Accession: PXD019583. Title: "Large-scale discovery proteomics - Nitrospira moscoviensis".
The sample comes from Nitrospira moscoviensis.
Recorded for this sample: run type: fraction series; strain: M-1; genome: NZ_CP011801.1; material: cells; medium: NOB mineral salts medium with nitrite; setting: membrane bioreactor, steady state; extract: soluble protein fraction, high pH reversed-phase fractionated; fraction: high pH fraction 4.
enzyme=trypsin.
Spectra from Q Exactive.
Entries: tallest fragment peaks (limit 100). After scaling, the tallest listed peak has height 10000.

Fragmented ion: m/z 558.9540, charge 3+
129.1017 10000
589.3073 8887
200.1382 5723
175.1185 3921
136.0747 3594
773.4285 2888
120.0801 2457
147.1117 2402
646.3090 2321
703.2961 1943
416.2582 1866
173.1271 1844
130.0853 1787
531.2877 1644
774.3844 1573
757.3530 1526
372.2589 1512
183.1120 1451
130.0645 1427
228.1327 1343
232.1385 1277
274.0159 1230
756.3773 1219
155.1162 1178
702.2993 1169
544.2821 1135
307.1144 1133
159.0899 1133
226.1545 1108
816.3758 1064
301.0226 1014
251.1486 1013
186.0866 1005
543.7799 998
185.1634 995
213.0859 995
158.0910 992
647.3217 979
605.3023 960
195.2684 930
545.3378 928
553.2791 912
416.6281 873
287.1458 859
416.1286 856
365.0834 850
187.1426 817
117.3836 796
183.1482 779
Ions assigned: y1+ = 175.1185 | y2+ = 232.1385 | y4+ = 416.2582 | y5+ = 531.2877 | y6+ = 646.3090 | y7+ = 774.3844 | y10++ = 543.7799 | b5+ = 589.3073 | y1-NH3+ = 158.0910 | y7-NH3+ = 757.3530 | b2-NH3+ = 287.1458 | b7-NH3+ = 756.3773 | prec-NH3+++ = 553.2791 | imm(F) = 120.0801 | y10++ iso1 = 544.2821
Call: FRGLDPSKQDDAIGR [0.99]
Modifications: none; Elemental formula: C71H115N23O24; Monoisotopic mass: 1673.8485 Da; Precursor mass error: -5.0 ppm; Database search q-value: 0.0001; Protein match: Dyp-type peroxidase (NITMOv2_0083, A0A0K2G6G9); Protein positions: 174-188